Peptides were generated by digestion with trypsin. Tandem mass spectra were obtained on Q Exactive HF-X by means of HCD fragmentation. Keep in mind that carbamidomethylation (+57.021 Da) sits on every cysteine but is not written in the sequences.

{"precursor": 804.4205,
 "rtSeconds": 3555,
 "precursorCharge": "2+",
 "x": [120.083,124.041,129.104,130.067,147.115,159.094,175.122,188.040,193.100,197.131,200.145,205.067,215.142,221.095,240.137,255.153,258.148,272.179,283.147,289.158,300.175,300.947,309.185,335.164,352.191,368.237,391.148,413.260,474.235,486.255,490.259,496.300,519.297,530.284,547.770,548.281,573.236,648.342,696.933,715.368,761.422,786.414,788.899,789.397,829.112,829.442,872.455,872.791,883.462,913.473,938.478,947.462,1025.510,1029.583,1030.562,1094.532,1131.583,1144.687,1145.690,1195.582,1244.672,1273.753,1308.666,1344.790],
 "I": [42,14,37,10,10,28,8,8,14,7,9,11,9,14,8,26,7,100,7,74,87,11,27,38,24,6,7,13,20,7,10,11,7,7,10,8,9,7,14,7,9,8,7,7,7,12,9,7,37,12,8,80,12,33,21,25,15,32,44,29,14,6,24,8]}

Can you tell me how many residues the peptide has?
It has 13 residues.

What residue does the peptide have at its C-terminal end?
Lysine, written K.

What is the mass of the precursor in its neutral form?
1606.826 Da = 2 × (m/z − 1.00728).

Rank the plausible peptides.
WLLTFPM(+15.99)NVDVEK (very strong)

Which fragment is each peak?
y1 (147.115), y4 (490.259), y6²⁺ (352.191), y8 (947.462), y8²⁺ (474.235), y9 (1094.532), y9²⁺ (547.770), y10 (1195.582), y11 (1308.666), b2 (300.175), b3 (413.260), y1-H2O (129.104), y2-H2O (258.148), y7-CH4SO (786.414), y8-CH4SO (883.462), y10-CH4SO (1131.583), y11-CH4SO (1244.672), b4-H2O (496.300), a2 (272.179), int LT-H2O (197.131), int LT (215.142), imm F (120.083), imm W (159.094)

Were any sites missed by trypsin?
No missed sites.